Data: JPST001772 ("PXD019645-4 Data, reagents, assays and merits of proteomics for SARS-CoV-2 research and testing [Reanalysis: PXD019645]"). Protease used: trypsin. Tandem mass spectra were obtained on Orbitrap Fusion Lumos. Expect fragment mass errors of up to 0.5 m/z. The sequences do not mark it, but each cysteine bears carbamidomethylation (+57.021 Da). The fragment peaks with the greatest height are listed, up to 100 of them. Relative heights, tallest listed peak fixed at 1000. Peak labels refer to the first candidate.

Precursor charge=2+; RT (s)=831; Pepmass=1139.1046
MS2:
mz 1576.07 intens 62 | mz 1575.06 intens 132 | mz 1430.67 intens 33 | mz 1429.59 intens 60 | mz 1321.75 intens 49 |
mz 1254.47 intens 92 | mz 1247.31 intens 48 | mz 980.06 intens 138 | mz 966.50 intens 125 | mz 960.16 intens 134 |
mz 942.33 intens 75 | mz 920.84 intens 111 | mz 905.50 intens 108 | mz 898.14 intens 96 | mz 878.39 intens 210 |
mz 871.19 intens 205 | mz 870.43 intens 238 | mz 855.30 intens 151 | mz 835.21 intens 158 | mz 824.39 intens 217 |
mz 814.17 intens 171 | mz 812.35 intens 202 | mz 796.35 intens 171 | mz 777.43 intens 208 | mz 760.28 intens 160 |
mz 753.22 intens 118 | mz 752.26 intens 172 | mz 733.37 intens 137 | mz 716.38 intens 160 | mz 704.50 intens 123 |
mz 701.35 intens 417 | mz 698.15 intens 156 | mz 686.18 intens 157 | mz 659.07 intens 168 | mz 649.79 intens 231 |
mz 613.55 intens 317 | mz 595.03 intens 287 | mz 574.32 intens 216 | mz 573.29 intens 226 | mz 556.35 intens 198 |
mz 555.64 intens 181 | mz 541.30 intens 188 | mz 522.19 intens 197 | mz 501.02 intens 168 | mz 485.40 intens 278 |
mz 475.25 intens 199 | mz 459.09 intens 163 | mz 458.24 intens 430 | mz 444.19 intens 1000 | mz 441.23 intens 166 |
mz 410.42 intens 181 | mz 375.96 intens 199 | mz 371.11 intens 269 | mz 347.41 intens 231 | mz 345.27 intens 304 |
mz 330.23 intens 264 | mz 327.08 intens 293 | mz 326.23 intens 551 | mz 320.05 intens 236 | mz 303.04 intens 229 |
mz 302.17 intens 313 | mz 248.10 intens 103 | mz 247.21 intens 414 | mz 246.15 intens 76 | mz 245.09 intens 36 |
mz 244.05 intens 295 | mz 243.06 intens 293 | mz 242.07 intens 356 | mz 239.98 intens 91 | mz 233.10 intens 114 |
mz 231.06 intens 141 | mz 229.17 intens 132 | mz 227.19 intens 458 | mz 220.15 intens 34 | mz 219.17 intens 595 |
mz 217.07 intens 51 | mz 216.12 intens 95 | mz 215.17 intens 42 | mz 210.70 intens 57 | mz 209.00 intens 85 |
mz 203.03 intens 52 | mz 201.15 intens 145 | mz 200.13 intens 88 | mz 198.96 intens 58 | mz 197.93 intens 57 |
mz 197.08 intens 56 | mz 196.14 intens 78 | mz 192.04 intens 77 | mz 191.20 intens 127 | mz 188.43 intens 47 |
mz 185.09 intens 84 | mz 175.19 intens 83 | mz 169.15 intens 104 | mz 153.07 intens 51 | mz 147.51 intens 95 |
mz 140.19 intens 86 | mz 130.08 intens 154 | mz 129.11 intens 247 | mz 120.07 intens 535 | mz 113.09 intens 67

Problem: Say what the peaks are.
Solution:
mz,ion
347.41,y3 +AEK
444.19,y4 +P
701.35,y6 +KE
247.21,b2 +FV
375.96,b3 +E
704.50,b6 +TNL
129.11,y1-H2O
330.23,y3-NH3
556.35,y5-NH3
229.17,b2-H2O
219.17,a2
573.29,y5 or b5-H2O

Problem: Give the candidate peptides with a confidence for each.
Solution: FVETNLFLEEIQIKEPAEK
Est. probability: 0.99
Could also be: none

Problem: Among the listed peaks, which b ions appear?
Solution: b2, b3 and b6.

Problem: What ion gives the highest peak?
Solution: The ion y4 gives the peak at m/z 444.19; it corresponds to the last 4 residues (PAEK), charge 1+.

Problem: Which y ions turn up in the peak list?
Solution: y3, y4 and y6.